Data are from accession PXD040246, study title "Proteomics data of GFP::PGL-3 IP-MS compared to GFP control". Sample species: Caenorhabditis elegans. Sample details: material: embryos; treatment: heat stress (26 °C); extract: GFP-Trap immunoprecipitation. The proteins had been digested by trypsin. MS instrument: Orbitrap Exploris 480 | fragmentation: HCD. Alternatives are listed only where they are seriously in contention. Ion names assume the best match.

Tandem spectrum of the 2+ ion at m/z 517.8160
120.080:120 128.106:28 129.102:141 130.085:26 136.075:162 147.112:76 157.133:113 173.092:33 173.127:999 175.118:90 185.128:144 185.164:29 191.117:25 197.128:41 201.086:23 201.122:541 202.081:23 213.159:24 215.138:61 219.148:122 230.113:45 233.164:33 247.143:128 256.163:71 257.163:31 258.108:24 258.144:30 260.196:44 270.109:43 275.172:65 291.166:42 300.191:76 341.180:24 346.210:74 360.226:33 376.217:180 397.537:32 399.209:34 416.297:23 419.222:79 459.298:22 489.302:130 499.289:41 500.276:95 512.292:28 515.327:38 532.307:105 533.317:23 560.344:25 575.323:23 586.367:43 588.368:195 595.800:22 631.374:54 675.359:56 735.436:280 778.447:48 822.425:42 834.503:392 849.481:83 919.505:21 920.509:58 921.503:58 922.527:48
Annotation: y1 at 147.112 | y2 at 275.172 | y3 at 376.217 | y4 at 489.302 | y5 at 588.368 | y6 at 735.436 | y7 at 834.503 | b2 at 201.122 | b3 at 300.191 | y1-H2O at 129.102 | y1-NH3 at 130.085 | y2-NH3 at 258.144 | a2 at 173.127 | int(VI-CO) at 185.164 | int(IT-H2O) at 197.128 | int(VI) at 213.159 | int(IT) at 215.138 | int(VF-CO) at 219.148 | int(TQ) at 230.113 | int(VF) at 247.143 | int(VVF) at 346.210 | int(FVI) at 360.226 | Imm-F at 120.080
Putative peptide: TVVFVITQK
Posterior probability: 99%
Modified residues: none
Theoretical neutral mass: 1033.6172 Da
Bonds covered: 7 of 8
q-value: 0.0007
Order taken from the database: T1-V2